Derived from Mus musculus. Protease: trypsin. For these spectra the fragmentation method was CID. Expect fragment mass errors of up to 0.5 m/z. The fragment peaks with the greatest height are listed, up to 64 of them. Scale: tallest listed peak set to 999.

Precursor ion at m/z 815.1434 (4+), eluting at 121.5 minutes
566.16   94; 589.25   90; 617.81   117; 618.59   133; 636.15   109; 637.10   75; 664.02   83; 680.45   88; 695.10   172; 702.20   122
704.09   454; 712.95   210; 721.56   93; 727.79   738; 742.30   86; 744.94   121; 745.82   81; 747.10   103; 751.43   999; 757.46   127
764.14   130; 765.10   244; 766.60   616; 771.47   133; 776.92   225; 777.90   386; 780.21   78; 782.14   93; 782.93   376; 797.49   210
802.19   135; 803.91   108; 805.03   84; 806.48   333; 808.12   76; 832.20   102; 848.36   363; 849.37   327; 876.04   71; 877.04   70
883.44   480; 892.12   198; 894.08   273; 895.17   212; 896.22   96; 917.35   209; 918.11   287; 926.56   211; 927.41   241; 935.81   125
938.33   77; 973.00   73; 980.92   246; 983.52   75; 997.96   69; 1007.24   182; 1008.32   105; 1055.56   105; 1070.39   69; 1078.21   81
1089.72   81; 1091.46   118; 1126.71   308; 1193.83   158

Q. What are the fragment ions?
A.
* 848.36 = b11²⁺
* 894.08 = y8
* 765.10 = y7
* 712.95 = b8²⁺
* 917.35 = y19²⁺
* 1007.24 = y9
* 702.20 = b2
* 636.15 = y6
* 1008.32 = y9 13C
* 747.10 = y7-H2O
* 664.02 = b8-H3PO4²⁺
* 1078.21 = y10
* 808.12 = y17-H2O²⁺
* 876.04 = y8-H2O

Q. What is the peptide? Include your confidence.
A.
#1 (tmt)-K(tmt)DS(ph)LDLDVEAASSPAAAALEEDDSSGR - very strong

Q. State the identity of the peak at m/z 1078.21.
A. The signal at m/z 1078.21 corresponds to y10, namely the last 10 residues (ALEEDDSSGR), charge 1+.

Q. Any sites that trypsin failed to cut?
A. Count: 1. Location: after K1.